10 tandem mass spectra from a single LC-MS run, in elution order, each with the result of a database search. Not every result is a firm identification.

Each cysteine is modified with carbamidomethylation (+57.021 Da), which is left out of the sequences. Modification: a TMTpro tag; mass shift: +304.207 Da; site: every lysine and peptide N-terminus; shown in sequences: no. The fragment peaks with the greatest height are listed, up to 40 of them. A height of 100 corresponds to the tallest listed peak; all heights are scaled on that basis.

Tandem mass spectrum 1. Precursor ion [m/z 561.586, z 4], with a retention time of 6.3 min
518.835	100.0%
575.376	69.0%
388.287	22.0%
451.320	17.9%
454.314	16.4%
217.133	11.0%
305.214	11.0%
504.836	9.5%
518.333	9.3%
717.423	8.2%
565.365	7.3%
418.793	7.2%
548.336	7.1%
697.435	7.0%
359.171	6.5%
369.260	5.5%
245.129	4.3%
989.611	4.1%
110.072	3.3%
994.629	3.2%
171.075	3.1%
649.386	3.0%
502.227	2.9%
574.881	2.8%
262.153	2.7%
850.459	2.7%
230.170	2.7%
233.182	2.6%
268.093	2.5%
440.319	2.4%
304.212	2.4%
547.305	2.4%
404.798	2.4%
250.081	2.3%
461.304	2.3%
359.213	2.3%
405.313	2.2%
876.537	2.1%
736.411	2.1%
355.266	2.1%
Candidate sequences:
* KVAEIPFNSTN(-nh3)K - about even
* KVAEIPFN(-nh3)STNK - less likely
Annotated peaks (best match): 217.133: internal PF-CO | 245.129: internal PF | 305.214: intact tag | 359.171: internal PFN | 369.260: b1++ | 418.793: b2++ | 451.320: y1 | 454.314: b3++ | 518.835: b4++ | 548.336: y2 | 575.376: b5++ | 649.386: y3 | 697.435: b7++ | 736.411: y4 | 850.459: y5

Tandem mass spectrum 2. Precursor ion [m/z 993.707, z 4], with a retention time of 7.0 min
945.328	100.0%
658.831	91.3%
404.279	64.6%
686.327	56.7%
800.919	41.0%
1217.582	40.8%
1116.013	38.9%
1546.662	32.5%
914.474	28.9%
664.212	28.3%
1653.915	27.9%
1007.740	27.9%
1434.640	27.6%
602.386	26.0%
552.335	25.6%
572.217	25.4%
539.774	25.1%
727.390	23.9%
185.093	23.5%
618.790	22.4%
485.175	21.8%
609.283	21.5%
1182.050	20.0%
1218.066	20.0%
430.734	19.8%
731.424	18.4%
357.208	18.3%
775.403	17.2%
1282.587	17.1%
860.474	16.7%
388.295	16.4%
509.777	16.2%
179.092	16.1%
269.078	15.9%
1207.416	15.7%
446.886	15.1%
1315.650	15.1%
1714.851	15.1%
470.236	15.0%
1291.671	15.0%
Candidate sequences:
* VPTEEN(deam)EMSSEADMECLNQRPPENPDTDK - less likely
* VPTEENEMSSEADMECLNQRPPENPDTDK picked at isotope +1 - less likely
* VPTEENEMSSEADMECLN(deam)QRPPENPDTDK - less likely
Annotated peaks (best match): 404.279: b1 | 572.217: internal PTEEN(deam) | 602.386: b3 | 658.831: y9++ | 731.424: b4 | 800.919: y11++ | 860.474: b5 | 914.474: y13++ | 1116.013: y16-NH3++ | 1182.050: y17++ | 1217.582: y18++ | 1434.640: y22++ | 1714.851: y12

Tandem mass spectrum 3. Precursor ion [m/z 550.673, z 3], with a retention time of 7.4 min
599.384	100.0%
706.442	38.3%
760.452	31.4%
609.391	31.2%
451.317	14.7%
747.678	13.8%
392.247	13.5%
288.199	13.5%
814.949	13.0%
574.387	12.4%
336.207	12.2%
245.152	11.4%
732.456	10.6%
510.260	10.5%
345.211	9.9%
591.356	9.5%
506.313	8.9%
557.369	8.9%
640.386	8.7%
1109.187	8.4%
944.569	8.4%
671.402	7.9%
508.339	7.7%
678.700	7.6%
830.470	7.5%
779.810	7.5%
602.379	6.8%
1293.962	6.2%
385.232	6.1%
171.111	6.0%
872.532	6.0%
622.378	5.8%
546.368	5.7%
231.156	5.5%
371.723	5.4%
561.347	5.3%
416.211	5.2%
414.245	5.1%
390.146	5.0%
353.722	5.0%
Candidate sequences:
* SPISALAPTGK - almost certain
Calculated monoisotopic mass: 1649.0009 Da | Termini: one end was not made by the enzyme | Order not shown by the fragments: P2-I3, S4-A5, L6-A7
Annotated peaks: 345.211: y4-NH3++ | 353.722: y4++ | 392.247: b1 | 451.317: y1 | 508.339: y2 | 574.387: a3 | 602.379: b3 | 609.391: y3 | 671.402: b4-H2O | 706.442: y4 | 732.456: a5 | 760.452: b5 | 944.569: b7

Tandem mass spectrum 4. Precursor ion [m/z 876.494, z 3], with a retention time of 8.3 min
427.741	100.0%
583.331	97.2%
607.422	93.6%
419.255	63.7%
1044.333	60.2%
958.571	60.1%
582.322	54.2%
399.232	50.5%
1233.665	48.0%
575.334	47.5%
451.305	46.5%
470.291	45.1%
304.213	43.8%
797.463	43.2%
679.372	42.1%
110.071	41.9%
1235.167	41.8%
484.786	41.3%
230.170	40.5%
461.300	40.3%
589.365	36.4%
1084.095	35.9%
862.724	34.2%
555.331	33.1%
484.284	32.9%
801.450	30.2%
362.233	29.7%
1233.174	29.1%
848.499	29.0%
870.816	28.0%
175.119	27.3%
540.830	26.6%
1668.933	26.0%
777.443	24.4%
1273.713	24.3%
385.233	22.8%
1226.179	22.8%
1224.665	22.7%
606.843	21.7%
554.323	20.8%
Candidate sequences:
* GVAGAHGLLCLLSDHVDKR picked at isotope +1 - almost certain
Calculated monoisotopic mass: 2625.4670 Da | Order not shown by the fragments: A3-G4, A5-H6, C10-L11, L12-S13, H15-D17
Annotated peaks: 110.071: immonium H | 175.119: y1 | 304.213: y2++ | 362.233: b1 | 399.232: b6++ | 427.741: b7++ | 461.300: b2 | 484.284: b8++ | 484.786: b8++ isotope | 540.830: b9++ | 589.365: b4 | 607.422: y2 | 777.443: b13++ | 797.463: b6 | 958.571: y5 | 1273.713: y8 | 1668.933: b14

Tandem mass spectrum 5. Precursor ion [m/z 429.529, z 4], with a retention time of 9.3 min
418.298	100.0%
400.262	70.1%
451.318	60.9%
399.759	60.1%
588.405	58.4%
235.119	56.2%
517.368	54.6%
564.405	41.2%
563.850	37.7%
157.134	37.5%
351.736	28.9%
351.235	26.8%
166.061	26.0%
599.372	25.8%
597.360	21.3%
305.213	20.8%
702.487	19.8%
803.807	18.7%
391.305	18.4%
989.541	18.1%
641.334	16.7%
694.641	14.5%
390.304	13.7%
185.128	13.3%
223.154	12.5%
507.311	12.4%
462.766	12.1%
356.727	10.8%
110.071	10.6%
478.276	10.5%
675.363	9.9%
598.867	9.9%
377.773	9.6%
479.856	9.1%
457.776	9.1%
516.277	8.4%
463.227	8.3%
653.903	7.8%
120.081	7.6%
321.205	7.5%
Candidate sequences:
* LVAIVDPHIK picked at isotope +2 - almost certain
Calculated monoisotopic mass: 1712.0846 Da | Order not shown by the fragments: I4-D6
Annotated peaks: 110.071: immonium H | 157.134: internal AI-CO | 185.128: internal AI | 235.119: internal PH | 305.213: intact tag | 351.235: y3++ | 351.736: y3++ isotope | 390.304: a1 | 399.759: y4++ | 400.262: y4++ isotope | 418.298: b1 | 451.318: y1 | 463.227: internal DPHI | 517.368: b2 | 564.405: y2 | 588.405: b3 | 598.867: y8++ | 599.372: y8++ isotope

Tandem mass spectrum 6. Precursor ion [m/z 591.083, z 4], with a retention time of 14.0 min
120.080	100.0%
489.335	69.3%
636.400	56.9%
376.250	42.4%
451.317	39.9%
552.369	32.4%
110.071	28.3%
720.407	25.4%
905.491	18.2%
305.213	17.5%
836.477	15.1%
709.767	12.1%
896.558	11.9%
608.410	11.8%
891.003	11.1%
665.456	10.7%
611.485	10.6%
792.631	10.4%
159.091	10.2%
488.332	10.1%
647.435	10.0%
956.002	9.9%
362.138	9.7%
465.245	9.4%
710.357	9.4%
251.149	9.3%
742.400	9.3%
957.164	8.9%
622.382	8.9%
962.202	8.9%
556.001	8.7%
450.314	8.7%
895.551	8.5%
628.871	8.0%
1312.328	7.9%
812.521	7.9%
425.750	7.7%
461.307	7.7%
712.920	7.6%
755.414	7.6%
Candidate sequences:
* ALFAETMELHTFLTK picked at isotope +1 - almost certain
Calculated monoisotopic mass: 2359.3107 Da | Order not shown by the fragments: A4-E5, T6-T11
Annotated peaks: 110.071: immonium H | 120.080: immonium F | 251.149: internal LH | 305.213: intact tag | 362.138: internal ETM | 376.250: b1 | 451.317: y1 | 489.335: b2 | 552.369: y2 | 608.410: a3 | 636.400: b3 | 647.435: y3-H2O | 665.456: y3 | 812.521: y4 | 836.477: b5 | 895.551: y5-H2O | 896.558: y5-NH3

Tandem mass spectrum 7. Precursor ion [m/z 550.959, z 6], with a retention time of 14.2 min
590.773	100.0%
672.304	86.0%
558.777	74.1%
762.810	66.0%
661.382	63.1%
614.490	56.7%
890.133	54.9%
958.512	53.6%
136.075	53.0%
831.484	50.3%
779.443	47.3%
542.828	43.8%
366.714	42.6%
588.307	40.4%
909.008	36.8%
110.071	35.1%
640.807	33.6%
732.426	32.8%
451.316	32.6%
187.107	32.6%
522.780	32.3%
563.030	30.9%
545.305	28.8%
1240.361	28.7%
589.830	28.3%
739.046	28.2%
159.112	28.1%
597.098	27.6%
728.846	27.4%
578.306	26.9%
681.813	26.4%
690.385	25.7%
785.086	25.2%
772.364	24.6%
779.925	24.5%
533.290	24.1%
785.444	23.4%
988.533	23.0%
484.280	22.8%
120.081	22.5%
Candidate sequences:
* RM(ox)PCAEDYLSVVLNQLCVLHEK picked at isotope +2 - about even
* RMP(ox)CAEDYLSVVLNQLCVLHEK picked at isotope +2 - less likely
Annotated peaks (best match): 110.071: immonium H | 136.075: immonium Y | 451.316: y1 | 545.305: y6++ | 590.773: b7++ | 672.304: b8++ | 728.846: b9++ | 772.364: b10++ | 779.443: y10++

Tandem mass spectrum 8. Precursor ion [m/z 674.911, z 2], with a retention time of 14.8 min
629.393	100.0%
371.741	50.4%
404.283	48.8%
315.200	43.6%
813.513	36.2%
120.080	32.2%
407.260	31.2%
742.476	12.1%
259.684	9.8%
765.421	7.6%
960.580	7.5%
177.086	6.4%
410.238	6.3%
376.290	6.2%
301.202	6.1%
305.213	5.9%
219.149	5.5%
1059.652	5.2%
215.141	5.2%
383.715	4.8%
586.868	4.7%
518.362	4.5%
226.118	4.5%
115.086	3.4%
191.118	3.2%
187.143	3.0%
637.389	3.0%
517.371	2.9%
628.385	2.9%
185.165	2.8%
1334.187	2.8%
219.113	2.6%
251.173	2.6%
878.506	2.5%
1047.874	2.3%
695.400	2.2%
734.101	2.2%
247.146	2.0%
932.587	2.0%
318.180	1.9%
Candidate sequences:
* VPQIAFVITG - almost certain
Calculated monoisotopic mass: 1347.8087 Da | Termini: one end was not made by the enzyme | Order not shown by the fragments: P2-Q3, T9-G10
Annotated peaks: 120.080: immonium F | 177.086: y2 | 191.118: internal AF-CO | 219.113: internal AF | 219.149: internal FV-CO | 226.118: internal PQ | 247.146: internal FV | 305.213: intact tag | 318.180: internal AFV | 376.290: a1 | 404.283: b1 | 410.238: internal PQIA | 629.393: b3 | 742.476: b4 | 813.513: b5 | 932.587: a6 | 960.580: b6 | 1059.652: b7

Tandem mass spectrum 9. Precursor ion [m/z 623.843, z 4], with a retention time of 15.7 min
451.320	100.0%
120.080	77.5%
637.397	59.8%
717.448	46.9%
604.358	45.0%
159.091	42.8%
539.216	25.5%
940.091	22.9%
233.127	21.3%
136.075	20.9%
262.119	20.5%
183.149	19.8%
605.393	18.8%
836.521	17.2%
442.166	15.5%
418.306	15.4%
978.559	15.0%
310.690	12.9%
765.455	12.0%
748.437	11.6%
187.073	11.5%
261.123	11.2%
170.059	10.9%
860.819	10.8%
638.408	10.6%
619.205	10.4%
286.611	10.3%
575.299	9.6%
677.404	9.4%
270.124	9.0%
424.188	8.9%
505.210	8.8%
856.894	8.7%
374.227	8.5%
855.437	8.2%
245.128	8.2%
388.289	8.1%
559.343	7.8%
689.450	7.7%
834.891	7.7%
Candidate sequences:
* LGELFNPYYDPLQWK picked at isotope +1 - almost certain
Calculated monoisotopic mass: 2490.3444 Da | Order not shown by the fragments: G2-E3, F5-N6, P7-L12
Annotated peaks: 120.080: immonium F | 136.075: immonium Y | 159.091: immonium W | 187.073: internal GE | 233.127: internal PY-CO | 261.123: internal PY | 262.119: internal FN | 310.690: y2-NH3++ | 418.306: b1 | 424.188: internal PYY | 451.320: y1 | 539.216: internal PYYD | 604.358: b3 | 637.397: y2 | 689.450: a4 | 717.448: b4 | 748.437: y3-NH3 | 765.455: y3 | 978.559: b6

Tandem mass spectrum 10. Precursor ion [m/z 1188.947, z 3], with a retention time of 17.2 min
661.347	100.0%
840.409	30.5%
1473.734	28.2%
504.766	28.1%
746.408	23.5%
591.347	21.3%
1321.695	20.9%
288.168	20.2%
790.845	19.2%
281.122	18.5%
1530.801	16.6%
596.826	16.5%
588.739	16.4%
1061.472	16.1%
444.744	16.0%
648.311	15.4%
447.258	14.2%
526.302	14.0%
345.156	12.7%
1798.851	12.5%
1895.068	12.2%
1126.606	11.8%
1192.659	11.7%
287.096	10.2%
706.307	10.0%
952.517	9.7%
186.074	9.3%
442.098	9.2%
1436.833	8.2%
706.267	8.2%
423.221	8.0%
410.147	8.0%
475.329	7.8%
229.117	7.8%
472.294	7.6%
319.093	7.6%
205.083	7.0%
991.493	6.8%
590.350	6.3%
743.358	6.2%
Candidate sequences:
* VADSSPFALELLISDDCFVLDNGLCGK picked at isotope +1 - about even
Annotated peaks: 475.329: b2 | 590.350: b3 | 746.408: b5-H2O | 952.517: y6 | 1192.659: b9 | 1321.695: b10 | 1798.851: y13-H2O

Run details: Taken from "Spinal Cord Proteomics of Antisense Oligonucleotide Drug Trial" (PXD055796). The origin of the sample is Homo sapiens. The sample: run type: fraction series; material: spinal cord tissue; extract: high-pH reversed-phase peptide fraction; fraction: 25. Digestion protease: trypsin. Instrument: Orbitrap Astral (fragmentation by HCD).